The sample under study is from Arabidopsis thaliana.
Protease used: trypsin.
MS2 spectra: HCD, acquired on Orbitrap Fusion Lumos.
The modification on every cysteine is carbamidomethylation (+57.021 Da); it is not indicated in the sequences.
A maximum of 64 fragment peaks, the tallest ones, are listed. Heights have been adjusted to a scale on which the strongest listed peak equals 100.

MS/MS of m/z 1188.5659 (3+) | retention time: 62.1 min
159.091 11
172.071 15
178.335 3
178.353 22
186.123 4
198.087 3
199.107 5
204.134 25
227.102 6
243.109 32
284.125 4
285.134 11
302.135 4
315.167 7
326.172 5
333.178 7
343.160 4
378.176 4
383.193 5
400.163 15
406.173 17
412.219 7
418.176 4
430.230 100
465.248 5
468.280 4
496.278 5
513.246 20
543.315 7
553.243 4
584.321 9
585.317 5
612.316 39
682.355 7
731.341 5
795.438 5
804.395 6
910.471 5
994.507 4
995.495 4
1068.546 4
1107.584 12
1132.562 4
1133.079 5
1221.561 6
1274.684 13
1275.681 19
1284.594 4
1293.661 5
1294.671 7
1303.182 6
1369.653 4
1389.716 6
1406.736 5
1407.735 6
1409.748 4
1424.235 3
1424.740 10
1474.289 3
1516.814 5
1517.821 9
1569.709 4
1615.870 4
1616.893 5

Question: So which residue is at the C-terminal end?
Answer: Lysine, K.

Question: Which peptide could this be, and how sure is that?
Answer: FHDLVPIDGLWIDMNEVSNFCSGLCTIPEGK
Confidence in the match: almost certain
Not ruled out: none

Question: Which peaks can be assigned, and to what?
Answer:
imm. W 159.091
y2-H2O 186.123
int. PE-CO 199.107
y2 204.134
int. PE 227.102
int. PEG 284.125
b2 285.134
y3-H2O 315.167
int. PID 326.172
y3 333.178
int. NEV 343.160
int. PIDG 383.193
b3 400.163
y4-H2O 412.219
int. CSGL 418.176
y4 430.230
int. HDLV 465.248
int. PIDGL 496.278
b4 513.246
y5 543.315
a5 584.321
b5 612.316
int. PIDGLW 682.355
y7 804.395
b9 994.507
b10 1107.584
y11 1221.561
b11 1293.661
b11 iso1 1294.671
b12 1406.736
b12 iso1 1407.735
y14 1569.709

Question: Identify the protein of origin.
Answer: Alpha-xylosidase 1 (XYL1, Q9S7Y7), residues 428 to 458 (other genes whose proteins hold it: 1).

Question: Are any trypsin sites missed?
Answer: Missed cleavages: none.